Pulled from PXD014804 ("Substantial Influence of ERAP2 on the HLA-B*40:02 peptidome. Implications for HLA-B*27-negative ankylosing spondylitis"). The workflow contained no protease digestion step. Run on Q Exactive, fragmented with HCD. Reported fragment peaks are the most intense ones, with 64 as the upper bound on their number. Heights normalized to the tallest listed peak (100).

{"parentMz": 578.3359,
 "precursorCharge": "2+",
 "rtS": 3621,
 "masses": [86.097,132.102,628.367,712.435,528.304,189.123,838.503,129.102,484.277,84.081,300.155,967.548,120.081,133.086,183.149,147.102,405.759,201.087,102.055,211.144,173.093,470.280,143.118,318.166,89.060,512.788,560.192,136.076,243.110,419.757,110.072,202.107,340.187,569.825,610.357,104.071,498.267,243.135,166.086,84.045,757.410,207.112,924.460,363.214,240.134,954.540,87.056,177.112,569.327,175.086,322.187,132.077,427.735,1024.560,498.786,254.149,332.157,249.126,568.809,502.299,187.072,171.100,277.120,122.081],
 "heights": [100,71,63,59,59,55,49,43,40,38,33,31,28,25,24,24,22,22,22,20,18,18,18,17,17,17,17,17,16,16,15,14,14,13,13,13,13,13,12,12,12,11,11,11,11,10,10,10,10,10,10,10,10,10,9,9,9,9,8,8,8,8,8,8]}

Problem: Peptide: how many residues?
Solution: The peptide has 10 residues.

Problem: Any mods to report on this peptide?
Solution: No reportable modification.

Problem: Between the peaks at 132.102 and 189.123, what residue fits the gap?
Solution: The spacing of 57.021 matches glycine (G), whose residue mass is 57.021.

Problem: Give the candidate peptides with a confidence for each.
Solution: KEKEIPIEGL [0.99]

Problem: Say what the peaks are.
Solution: imm. L/I at 86.097, y1 at 132.102, b5 at 628.367, y5 at 528.304, y2 at 189.123, b7 at 838.503, b8^2 at 484.277, imm. K-17 at 84.081, y3-18 at 300.155, b8 at 967.548, int(IP-28) at 183.149, imm. E at 102.055, int(IP) at 211.144, y3 at 318.166, b9^2 at 512.788, b7^2 at 419.757, int(EIP) at 340.187, precursor-17^2 at 569.825, b5-18 at 610.357, int(EI) at 243.135, imm. E-18 at 84.045, b6^2 at 363.214, b2-18 at 240.134, precursor-18^2 at 569.327, b9 at 1024.560, int(EG) at 187.072

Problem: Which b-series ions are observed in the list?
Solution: b5, b6, b7, b8 and b9.

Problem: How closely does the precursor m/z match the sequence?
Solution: m/z (calc) = 578.3346; error = +2.2 ppm.

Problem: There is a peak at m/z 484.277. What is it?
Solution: The peak at m/z 484.277 is the ion b8^2, which here means the first 8 residues (KEKEIPIE), charge 2+.

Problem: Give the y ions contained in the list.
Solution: y1, y2, y3 and y5.